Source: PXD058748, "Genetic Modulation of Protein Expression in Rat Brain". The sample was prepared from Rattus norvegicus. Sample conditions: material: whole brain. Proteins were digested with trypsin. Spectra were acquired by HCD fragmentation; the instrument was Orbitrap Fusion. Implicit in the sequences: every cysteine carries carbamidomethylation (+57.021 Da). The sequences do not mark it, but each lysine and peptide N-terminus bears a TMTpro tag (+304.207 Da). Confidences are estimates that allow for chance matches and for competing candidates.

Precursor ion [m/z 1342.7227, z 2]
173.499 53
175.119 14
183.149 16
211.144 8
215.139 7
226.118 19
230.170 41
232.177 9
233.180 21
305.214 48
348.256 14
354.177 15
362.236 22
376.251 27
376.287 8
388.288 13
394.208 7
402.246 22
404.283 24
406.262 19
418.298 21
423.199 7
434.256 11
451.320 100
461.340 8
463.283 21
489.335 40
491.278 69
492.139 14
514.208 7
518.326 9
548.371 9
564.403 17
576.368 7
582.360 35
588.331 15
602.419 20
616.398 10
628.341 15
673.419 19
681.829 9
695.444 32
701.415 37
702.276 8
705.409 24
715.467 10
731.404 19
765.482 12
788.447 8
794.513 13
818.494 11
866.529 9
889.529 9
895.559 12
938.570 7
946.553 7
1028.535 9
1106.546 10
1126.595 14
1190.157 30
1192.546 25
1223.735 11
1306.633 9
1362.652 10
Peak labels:
mz,ion
451.320,y1
582.360,y2
695.444,y3
794.513,y4
895.559,y5
1223.735,y9
362.236,b1
491.278,b2
588.331,b3
701.415,b4
788.447,b5
1192.546,b8
1362.652,b10
463.283,a2
673.419,a4
492.139,int(SCED)
702.276,int(PISCED)
305.214,tag ion
Call: GEPISCEDLGVSGALTVLMK
Estimated confidence: 0.99
Next best: none in contention
Elemental formula: C104[13C]14H200N24[15N]4O37S2 | Calculated mass: 2683.4422 Da | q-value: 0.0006 | Measured neutral mass: 2683.431 Da